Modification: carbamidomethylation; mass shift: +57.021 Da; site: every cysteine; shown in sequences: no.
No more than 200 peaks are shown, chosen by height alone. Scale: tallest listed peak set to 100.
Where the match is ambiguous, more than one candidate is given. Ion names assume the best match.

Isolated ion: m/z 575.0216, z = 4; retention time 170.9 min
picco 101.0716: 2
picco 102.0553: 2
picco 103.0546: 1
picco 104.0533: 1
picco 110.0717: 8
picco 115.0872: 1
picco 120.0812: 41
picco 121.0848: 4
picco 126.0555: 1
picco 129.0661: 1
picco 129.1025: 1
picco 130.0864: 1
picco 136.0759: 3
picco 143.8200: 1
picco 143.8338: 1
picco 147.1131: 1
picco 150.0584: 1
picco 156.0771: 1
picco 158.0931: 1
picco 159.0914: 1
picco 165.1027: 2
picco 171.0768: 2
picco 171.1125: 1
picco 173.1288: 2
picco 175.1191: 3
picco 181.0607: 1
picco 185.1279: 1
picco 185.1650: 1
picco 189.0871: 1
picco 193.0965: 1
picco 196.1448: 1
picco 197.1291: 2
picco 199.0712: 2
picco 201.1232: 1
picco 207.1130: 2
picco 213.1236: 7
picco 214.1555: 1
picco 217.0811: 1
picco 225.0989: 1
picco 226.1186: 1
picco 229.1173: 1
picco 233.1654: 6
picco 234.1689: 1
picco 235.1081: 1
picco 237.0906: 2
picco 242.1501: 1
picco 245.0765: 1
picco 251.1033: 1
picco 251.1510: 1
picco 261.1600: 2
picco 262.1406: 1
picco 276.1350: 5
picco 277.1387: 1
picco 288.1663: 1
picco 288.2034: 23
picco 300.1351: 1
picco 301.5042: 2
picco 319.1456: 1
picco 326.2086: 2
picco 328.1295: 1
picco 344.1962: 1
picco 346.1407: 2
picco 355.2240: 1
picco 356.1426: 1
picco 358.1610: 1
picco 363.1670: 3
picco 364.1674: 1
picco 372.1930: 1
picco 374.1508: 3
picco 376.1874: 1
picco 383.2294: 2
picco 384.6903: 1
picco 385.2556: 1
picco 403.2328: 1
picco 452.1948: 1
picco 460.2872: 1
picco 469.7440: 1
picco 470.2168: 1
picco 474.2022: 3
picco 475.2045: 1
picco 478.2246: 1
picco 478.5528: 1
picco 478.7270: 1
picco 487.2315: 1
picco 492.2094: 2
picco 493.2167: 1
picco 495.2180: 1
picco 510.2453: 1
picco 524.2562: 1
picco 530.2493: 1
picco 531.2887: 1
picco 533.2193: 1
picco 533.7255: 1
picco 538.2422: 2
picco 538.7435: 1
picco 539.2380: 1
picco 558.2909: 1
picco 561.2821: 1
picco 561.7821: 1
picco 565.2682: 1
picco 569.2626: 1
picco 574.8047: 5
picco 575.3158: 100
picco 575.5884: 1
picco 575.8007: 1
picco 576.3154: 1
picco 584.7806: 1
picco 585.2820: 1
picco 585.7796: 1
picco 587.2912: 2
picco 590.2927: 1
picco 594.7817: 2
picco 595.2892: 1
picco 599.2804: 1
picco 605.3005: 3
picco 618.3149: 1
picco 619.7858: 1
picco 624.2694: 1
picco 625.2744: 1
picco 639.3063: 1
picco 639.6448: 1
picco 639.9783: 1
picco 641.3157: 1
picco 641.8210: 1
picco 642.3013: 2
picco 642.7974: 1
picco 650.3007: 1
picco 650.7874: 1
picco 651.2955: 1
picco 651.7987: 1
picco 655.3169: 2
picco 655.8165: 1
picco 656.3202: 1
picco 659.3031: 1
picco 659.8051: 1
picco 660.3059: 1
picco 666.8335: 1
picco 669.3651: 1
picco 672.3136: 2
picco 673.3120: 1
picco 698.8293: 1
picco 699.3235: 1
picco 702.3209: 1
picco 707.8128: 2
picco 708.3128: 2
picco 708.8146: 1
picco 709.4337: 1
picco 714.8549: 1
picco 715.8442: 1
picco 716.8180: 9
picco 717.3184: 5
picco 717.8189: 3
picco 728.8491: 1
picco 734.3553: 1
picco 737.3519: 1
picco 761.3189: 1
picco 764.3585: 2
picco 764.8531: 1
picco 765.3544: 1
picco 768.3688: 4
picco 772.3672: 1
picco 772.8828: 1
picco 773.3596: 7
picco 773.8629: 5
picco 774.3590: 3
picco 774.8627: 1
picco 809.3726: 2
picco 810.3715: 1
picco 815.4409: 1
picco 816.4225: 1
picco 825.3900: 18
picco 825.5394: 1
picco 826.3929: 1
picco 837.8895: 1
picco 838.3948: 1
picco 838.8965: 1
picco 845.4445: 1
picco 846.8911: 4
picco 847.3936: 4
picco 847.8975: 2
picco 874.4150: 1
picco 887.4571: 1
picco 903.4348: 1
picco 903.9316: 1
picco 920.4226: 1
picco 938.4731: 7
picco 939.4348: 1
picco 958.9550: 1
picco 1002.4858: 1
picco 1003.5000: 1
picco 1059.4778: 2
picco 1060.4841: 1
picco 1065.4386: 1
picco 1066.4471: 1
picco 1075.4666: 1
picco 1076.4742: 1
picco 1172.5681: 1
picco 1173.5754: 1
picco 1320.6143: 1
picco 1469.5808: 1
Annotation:
ion	m/z
y1 +M	150.0584
y2 +S	237.0906
y3 +H	374.1508
y4 +L	487.2315
y6 +GQ	672.3136
y7 +H	809.3726
y9 +HE	1075.4666
y9^2	538.2422
y10^2 +L	594.7817
y11^2 +E	659.3031
y12^2 +D	716.8180
y13^2 +L	773.3596
y14^2 +F	846.8911
y15^2 +I	903.4348
b2 +ES	217.0811
b4 +FQ	492.2094
y3-18	356.1426
y11-18^2	650.3007
y11-17^2	650.7874
y12-18^2	707.8128
y13-18^2	764.3585
y14-18^2	837.8895
y16-17^2	958.9550
b2-18	199.0712
b3-18	346.1407
b4-18	474.2022
b6-18	734.3553
a1	102.0553
a2	189.0871
LD-28 internal	201.1232
SF-28 internal	207.1130
QI-28 internal	214.1555
HS internal	225.0989
LD internal	229.1173
IF-28 internal	233.1654
SF internal	235.1081
QI internal	242.1501
DE internal	245.0765
LH internal	251.1510
IF internal	261.1600
FQ internal	276.1350
LDE internal	358.1610
SFQ internal	363.1670
FLD internal	376.1874
DELH internal	495.2180
immonium Q	101.0716
immonium M	104.0533
immonium H	110.0717
immonium F	120.0812
immonium F M+1	121.0848
IF-28 internal M+1	234.1689
FQ internal M+1	277.1387
SFQ internal M+1	364.1674
b4-18 M+1	475.2045
b4 M+1	493.2167
y9^2 M+1	538.7435
y6 M+1	673.3120
y12-18^2 M+1	708.3128
y12-18^2 M+2	708.8146
y12^2 M+1	717.3184
y12^2 M+2	717.8189
y13-18^2 M+1	764.8531
y13-18^2 M+2	765.3544
y13^2 M+1	773.8629
y13^2 M+2	774.3590
y13^2 M+3	774.8627
y7 M+1	810.3715
y14^2 M+1	847.3936
y14^2 M+2	847.8975
y15^2 M+1	903.9316
y9 M+1	1076.4742
Shortlist:
- ESFQIFLDELHEHGQLHSM, 99%
Modified residues: none
Elemental formula: C102H149N27O32S
Precursor error: -0.4 ppm
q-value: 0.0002
Measured neutral mass: 2296.057 Da
Cleavage: one end was not made by the enzyme

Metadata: The sample: organism: Gallus gallus; fraction: high-pH fraction 7. Digest: trypsin. Fragmentation was carried out by HCD, with Q Exactive as the instrument.